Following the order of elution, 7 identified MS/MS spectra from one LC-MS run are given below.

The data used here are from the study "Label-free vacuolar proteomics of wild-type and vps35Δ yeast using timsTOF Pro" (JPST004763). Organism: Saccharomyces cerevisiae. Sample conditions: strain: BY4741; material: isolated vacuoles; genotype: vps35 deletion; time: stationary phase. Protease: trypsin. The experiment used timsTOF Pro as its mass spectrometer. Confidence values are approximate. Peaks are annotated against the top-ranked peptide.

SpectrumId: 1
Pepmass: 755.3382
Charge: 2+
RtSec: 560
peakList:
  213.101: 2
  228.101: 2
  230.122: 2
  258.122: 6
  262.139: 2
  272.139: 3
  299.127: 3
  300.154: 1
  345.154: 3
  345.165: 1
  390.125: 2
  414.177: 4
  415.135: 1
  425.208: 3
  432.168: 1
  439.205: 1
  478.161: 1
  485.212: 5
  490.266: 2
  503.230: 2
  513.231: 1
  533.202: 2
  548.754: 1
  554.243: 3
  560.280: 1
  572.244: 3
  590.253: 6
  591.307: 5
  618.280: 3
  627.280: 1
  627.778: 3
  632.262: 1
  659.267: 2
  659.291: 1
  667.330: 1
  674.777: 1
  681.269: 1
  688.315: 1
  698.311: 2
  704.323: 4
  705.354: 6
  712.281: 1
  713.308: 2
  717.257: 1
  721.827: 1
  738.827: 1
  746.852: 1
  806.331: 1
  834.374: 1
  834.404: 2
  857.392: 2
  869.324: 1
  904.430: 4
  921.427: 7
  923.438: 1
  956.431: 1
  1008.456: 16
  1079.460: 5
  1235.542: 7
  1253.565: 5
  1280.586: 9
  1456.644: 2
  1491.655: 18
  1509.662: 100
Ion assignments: precursor 1509.662 | y10 1280.586 | y7-NH3 921.427 | y3 425.208 | y4 554.243 | y11++ 698.311 | y2 262.139 | y5 667.330 | b8 956.431
ID: NDMPNRDIEYDK, probable, 90%
Probably mixed in: AWSSASSENTTDVR [z=2] - b2 258.122 | b3 345.154 | b6 590.253 | y5 591.307 | y6 705.354 | b8 806.331 | y9 1008.456

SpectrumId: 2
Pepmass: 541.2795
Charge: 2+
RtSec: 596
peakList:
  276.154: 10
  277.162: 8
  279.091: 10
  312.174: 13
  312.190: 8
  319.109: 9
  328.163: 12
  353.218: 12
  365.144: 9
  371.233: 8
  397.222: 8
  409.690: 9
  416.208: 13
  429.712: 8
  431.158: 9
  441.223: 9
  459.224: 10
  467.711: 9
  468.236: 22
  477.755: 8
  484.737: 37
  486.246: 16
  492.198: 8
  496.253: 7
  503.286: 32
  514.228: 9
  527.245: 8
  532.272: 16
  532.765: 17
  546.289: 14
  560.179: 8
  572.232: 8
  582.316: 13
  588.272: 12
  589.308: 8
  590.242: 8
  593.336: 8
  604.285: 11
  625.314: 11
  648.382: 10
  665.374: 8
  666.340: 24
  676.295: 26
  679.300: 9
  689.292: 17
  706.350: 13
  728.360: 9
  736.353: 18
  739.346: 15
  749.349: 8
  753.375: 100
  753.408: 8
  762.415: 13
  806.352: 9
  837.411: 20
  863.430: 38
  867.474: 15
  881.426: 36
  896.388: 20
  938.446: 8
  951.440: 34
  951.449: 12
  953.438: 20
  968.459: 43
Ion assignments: y6 753.375 | y8 968.459 | y7-H2O 863.430 | y8++ 484.737 | y7 881.426 | y8-NH3 951.440 | y4 503.286 | b6-NH3 676.295 | y5 666.340 | y6-NH3 736.353 | precursor-NH3++ 532.765 | precursor-H2O++ 532.272 | b4 416.208 | y2 276.154 | internal SYN 365.144 | y7++ 441.223 | y3-H2O 371.233
ID: LSQSYNLEK, secure, 99%

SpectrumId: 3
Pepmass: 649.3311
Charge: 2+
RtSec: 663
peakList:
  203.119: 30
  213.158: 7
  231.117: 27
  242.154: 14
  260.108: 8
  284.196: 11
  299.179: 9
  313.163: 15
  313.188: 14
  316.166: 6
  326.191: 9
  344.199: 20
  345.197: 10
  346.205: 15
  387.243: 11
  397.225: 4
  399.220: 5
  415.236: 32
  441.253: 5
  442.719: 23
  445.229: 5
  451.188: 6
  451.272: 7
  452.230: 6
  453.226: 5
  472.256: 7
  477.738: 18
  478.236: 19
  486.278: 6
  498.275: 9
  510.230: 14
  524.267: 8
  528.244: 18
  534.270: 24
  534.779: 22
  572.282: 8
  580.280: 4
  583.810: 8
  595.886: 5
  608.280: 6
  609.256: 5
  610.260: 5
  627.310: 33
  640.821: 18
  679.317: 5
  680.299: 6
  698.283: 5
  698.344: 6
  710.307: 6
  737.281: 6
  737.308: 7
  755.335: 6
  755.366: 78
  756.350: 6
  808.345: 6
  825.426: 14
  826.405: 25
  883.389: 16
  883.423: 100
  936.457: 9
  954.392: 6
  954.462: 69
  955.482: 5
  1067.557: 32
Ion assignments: y9 883.423 | y7 755.366 | y10 954.462 | y5 627.310 | y11 1067.557 | b4 415.236 | a2 203.119 | b2 231.117 | y8 826.405 | y11++ 534.270 | b3 344.199 | y10++ isotope 478.236 | precursor-NH3++ 640.821 | y10++ 477.738 | y4 528.244 | y4-H2O 510.230 | internal LAGA 313.188 | a4 387.243 | internal VLA 284.196 | b3-H2O 326.191 | y10-H2O 936.457 | y12++ 583.810 | b5 472.256 | internal VL 213.158 | y6 698.344 | b4-H2O 397.225
ID: MVLAGAGAVDHEK, secure, 99%

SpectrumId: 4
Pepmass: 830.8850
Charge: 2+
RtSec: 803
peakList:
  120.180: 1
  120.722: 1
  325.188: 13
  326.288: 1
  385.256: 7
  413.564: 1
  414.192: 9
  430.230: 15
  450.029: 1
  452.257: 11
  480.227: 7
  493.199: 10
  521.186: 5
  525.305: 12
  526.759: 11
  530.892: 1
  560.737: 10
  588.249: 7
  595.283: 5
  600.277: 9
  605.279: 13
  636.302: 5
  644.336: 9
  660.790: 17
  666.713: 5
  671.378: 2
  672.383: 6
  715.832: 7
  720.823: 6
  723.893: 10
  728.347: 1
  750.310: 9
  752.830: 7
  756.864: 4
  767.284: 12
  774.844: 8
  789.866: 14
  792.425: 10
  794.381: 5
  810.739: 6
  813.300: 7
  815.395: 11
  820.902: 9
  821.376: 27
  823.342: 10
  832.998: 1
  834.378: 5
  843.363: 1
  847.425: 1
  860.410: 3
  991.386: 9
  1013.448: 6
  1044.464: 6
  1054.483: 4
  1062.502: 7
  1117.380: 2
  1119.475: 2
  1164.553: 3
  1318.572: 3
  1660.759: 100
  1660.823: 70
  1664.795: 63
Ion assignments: precursor 1660.759 | b4 430.230 | b3-H2O 325.188 | b5-H2O 525.305 | y4 600.277 | b9-NH3 1044.464 | y10 1318.572 | b6 671.378 | y6 843.363
ID: ITQSIQM(ox)NEYDFR, probable, 90%

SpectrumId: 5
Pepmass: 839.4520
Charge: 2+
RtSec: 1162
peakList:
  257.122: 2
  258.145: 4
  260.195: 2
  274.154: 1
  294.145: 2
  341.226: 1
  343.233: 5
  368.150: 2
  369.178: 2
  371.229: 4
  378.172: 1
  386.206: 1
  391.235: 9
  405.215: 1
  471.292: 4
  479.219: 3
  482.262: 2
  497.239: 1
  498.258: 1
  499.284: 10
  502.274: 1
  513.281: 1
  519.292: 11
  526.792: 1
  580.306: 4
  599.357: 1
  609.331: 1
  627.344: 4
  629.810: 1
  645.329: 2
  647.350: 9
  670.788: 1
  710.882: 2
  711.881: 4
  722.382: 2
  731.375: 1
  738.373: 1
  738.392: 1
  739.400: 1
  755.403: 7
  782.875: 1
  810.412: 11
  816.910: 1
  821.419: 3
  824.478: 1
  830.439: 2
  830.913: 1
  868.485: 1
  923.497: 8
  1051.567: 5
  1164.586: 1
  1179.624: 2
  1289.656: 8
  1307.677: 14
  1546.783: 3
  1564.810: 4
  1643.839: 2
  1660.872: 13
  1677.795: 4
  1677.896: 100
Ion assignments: precursor 1677.896 | y10 1307.677 | y6 810.412 | y4 519.292 | b5 499.284 | y5 647.350 | y3 391.235 | y7 923.497 | b7 755.403 | y8 1051.567 | a4 343.233 | b3 258.145 | y13 1564.810 | b6 627.344 | b4 371.229 | a5 471.292 | y13-H2O 1546.783 | precursor-H2O++ 830.439 | y2 260.195 | b5-NH3 482.262 | y9 1179.624 | y11++ 710.882 | b7-NH3 738.373 | internal QLY 405.215 | b6-H2O 609.331 | y4-NH3 502.274 | y12++ 739.400 | b8 868.485
ID: LSGLQQQLYQQMLK, secure, 99%

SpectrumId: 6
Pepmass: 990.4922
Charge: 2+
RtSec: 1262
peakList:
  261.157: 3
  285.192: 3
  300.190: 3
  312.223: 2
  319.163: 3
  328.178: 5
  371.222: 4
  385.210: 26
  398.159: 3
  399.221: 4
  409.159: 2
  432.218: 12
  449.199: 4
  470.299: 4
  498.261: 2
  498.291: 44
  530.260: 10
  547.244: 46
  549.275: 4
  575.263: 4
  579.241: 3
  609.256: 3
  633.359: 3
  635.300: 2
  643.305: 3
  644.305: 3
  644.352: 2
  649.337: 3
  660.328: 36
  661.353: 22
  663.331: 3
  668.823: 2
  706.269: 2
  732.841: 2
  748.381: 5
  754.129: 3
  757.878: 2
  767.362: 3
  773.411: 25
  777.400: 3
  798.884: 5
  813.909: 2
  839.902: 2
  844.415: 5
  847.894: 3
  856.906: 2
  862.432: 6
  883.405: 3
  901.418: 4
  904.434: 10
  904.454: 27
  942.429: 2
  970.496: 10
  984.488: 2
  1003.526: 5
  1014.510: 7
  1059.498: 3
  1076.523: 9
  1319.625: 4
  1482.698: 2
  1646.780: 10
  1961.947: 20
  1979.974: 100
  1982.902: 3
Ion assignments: precursor 1979.974 | y5 547.244 | b5 498.291 | y6 660.328 | y8 904.454 | b4 385.210 | y7 773.411 | b6 661.353 | y4 432.218 | b10 1076.523 | b8 862.432 | b7 748.381 | y9 1003.526 | b8-H2O 844.415 | y12 1319.625 | a5 470.299 | b10-NH3 1059.498 | y6-NH3 643.305 | a6 633.359 | y13 1482.698 | y13-H2O++ 732.841
ID: GIVDIYSNDVMIIDNNGK, secure, 99%

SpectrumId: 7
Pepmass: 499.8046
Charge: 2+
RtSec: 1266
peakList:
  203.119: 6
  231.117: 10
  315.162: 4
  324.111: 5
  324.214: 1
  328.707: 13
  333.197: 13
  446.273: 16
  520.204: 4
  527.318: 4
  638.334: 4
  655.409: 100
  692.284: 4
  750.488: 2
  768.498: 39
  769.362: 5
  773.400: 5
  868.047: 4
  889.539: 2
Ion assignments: y6 655.409 | y7 768.498 | b2 231.117 | a2 203.119 | y3-NH3 315.162
ID: MVLPLLNAK, probable, 90%